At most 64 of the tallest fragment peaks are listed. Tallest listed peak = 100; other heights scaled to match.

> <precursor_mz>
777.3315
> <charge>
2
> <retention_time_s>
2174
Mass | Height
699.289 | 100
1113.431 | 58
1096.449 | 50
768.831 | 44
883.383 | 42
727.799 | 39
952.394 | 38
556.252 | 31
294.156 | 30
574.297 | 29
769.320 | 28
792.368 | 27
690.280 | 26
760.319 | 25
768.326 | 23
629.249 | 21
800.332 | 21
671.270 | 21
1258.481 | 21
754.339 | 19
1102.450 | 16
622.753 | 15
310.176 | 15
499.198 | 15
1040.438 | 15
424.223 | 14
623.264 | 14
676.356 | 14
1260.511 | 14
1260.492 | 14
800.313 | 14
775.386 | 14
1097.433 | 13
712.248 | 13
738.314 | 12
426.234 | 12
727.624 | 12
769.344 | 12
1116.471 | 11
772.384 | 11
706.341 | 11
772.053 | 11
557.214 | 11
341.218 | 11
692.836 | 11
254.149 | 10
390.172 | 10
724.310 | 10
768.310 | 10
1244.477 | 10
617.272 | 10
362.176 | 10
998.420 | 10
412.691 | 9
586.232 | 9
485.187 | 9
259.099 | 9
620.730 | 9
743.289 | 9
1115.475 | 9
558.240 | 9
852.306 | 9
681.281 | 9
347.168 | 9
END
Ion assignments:
294.156: b3
310.176: y2
424.223: y3
556.252: b5
557.214: y9^2
622.753: b11^2
623.264: y5-NH3
671.270: b6
690.280: y11-H2O^2
699.289: y11^2
727.799: y12^2
754.339: y6
768.326: precursor-H2O^2
800.313: b7
883.383: y7
998.420: y8
1113.431: y9
1244.477: b11
1260.492: y10
Ranked matches: {"VGHFDDENSENYK": "high"}
Modifications: none; Molecular formula: C66H92N18O26; Calculated monoisotopic mass: 1552.6430 Da; Precursor error: +3.5 ppm; Share of listed intensity explained: 42%; Bonds covered: 9 of 12; Specificity: one end was not made by the enzyme

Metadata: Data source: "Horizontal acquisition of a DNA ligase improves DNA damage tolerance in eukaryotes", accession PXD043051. Source organism: Adineta vaga. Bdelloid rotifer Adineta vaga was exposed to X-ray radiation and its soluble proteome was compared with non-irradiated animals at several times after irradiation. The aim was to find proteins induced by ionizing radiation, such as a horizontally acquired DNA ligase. Conditions of this sample: material: whole animal soluble protein extract. The protease here was trypsin. Instrument for these spectra: timsTOF Pro.